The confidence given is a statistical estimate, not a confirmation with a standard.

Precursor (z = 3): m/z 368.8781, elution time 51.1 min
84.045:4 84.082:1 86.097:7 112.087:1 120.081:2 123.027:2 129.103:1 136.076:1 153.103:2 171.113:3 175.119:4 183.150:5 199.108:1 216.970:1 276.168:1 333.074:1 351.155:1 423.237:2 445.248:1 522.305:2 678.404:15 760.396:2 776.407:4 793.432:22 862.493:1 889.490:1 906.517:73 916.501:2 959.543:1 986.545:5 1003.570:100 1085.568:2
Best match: TPIDRVFTR
Assignment confidence: 99%
Calculated monoisotopic mass: 1103.6087 Da
Explained intensity: 89%
Backbone bonds with an ion: 8 of 8
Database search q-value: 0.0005
Protein match: DNA mismatch repair protein Msh6 (MSH6, P52701)
Position in protein: 1168-1176
Species: Homo sapiens
Interpreted peaks:
84.045 4 unassigned
84.082 1 unassigned
86.097 7 imm(L/I)
112.087 1 imm(R-NH3)
120.081 2 imm(F)
123.027 2 unassigned
129.103 1 unassigned
136.076 1 unassigned
153.103 2 unassigned
171.113 3 a2
175.119 4 y1
183.150 5 unassigned
199.108 1 b2
216.970 1 unassigned
276.168 1 y2
333.074 1 unassigned
351.155 1 unassigned
423.237 2 y3
445.248 1 y7-NH3^2
522.305 2 y4
678.404 15 y5
760.396 2 unassigned
776.407 4 y6-NH3
793.432 22 y6
862.493 1 unassigned
889.490 1 y7-NH3
906.517 73 y7
916.501 2 unassigned
959.543 1 unassigned
986.545 5 y8-NH3
1003.570 100 y8
1085.568 2 unassigned

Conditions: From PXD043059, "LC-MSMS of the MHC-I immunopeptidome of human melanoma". The origin of the sample is Homo sapiens. Recorded for this sample: extract: MHC class I immunoprecipitated peptides. The peptides under study were measured in the absence of a protease digestion step. Measured on orbitrap.